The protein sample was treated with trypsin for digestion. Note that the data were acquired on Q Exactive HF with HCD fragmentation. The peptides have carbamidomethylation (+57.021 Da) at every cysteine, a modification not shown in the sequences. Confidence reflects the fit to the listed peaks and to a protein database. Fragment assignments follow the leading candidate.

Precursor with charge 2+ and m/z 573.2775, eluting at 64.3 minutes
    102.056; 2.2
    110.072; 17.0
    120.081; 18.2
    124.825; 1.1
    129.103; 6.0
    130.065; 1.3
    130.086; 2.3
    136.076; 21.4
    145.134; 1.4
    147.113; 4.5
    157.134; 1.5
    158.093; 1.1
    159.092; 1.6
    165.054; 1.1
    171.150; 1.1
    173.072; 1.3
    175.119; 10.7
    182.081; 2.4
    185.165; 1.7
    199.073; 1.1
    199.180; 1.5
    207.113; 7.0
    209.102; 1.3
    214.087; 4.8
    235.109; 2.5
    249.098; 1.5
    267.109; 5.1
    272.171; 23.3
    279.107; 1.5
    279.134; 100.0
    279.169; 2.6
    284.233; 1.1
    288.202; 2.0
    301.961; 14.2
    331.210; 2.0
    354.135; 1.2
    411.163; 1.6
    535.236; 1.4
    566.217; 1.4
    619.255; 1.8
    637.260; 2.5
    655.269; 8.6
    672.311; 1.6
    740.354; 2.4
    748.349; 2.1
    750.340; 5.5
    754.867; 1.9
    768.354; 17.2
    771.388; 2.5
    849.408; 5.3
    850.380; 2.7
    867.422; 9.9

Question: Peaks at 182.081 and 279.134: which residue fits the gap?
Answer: With a residue mass of 97.053, proline (P) matches the gap of 97.053.

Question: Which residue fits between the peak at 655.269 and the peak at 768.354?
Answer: The step is 113.085; leucine or isoleucine (L/I) has residue mass 113.084 and matches it.

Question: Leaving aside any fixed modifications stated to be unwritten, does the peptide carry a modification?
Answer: The answer is no.

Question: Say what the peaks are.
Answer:
- a1, 102.056
- Imm-H, 110.072
- Imm-Y, 136.076
- y1, 182.081
- b2-H2O, 249.098
- b2, 267.109
- y2, 279.134
- b5-H2O, 566.217
- b6-H2O, 637.260
- b6, 655.269
- a7, 740.354
- b7-H2O, 750.340
- b7, 768.354
- b8-H2O, 849.408
- b8, 867.422

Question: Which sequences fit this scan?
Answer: EHSETALVPY (0.99)

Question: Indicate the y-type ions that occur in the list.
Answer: y1 and y2.

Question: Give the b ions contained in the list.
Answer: b2, b6, b7 and b8.